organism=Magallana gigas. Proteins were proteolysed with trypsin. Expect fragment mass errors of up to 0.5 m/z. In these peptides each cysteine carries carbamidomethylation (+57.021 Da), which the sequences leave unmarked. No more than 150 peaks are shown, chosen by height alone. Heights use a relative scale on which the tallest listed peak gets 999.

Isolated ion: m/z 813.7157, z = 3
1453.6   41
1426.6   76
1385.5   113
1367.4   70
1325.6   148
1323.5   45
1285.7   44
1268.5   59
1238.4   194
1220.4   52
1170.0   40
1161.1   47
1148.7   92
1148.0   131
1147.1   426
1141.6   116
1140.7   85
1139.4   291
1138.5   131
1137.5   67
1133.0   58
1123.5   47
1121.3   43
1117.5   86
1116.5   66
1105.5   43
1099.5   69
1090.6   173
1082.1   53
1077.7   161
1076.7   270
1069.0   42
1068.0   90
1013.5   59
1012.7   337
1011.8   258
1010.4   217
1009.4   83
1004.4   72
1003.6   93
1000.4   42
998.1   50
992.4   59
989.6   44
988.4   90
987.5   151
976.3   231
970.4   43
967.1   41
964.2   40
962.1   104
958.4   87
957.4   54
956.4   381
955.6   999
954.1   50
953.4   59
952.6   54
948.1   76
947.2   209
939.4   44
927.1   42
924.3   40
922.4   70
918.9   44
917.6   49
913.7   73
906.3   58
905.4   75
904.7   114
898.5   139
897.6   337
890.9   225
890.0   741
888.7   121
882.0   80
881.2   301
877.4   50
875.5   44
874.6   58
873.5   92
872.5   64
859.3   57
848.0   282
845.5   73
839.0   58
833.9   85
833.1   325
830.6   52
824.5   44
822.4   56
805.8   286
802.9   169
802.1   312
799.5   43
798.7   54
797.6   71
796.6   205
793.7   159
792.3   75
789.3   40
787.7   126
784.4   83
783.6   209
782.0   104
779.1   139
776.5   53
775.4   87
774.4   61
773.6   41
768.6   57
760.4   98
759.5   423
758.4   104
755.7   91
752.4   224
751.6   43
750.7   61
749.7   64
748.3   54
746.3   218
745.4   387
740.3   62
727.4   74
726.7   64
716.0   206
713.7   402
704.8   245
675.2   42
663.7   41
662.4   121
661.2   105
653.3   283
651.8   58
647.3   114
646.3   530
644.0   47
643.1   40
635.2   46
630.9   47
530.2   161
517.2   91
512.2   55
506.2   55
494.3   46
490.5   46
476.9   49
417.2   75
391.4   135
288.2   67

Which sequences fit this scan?
1. TGEELMNFSKGEENQVEEQIK	0.99

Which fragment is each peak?
b_3 = 288.2; b_4 = 417.2; y_4 = 517.2; b_5 = 530.2; y_5 = 646.3; y_5 isotope = 647.3; b_12-H2O++ = 653.3; b_6 = 661.2; b_12++ = 662.4; y_12++ = 716.0; y_6 = 745.4; y_6 isotope = 746.3; b_7-NH3 = 758.4; y_13++ = 759.5; b_7 = 775.4; b_7 isotope = 776.5; y_14++ = 833.1; b_15++ = 848.0; y_7 = 873.5; y_7 isotope = 874.6; y_15++ = 890.0; b_16++ = 897.6; b_8 = 922.4; y_16++ = 955.6; b_17++ = 962.1; y_8 = 987.5; y_8 isotope = 988.4; b_9 = 1009.4; y_18++ = 1076.7; b_19++ = 1090.6; y_9 = 1116.5; b_10 = 1137.5; b_20++ = 1147.1; b_12 = 1323.5

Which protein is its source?
T-complex protein 1 subunit theta (CGI_10002375, K1R0S3), residues 481 to 501 (other genes whose proteins hold it: 3).

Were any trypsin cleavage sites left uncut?
Yes, 1; the enzyme did not cut after K10.